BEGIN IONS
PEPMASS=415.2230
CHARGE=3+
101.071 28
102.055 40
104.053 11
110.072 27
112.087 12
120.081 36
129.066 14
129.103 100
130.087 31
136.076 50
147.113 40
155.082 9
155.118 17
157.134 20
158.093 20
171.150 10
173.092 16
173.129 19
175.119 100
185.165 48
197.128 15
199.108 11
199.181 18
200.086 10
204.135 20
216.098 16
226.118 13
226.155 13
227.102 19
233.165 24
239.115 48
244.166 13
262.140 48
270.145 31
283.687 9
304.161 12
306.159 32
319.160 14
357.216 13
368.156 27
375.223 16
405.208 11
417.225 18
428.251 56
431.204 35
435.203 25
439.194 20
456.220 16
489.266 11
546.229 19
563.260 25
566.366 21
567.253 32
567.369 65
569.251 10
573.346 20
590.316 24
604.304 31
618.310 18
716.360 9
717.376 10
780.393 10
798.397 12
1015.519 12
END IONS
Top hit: KVEAPETNIDK
Estimated confidence: very high, 99%
Modified residues: none | Calculated mass: 1242.6456 Da | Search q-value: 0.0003 | Protein: Zinc finger CCCH domain-containing protein 11A (ZC3H11A, O75152) | Observed mass: 1242.647 Da | Order not fixed by the main ion series: K1-E3, P5-E6
Peak identities: {"147.113": "y1", "262.140": "y2", "375.223": "y3", "489.266": "y4", "590.316": "y5", "357.216": "b3", "428.251": "b4", "129.103": "y1-18", "130.087": "y1-17", "798.397": "y7-18", "319.160": "b6-17^2", "102.055": "Imm-E"}

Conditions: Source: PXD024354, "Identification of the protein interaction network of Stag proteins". organism=Homo sapiens. Experimental condition: strain: HCT116 RAD21-mAID-mClover OsTIR1; material: chromatin-bound protein immunoprecipitate. Digestion: trypsin. Instrument: Q Exactive. The peak lists were processed by MaxQuant, which moves fragments of known charge to their 1+ m/z.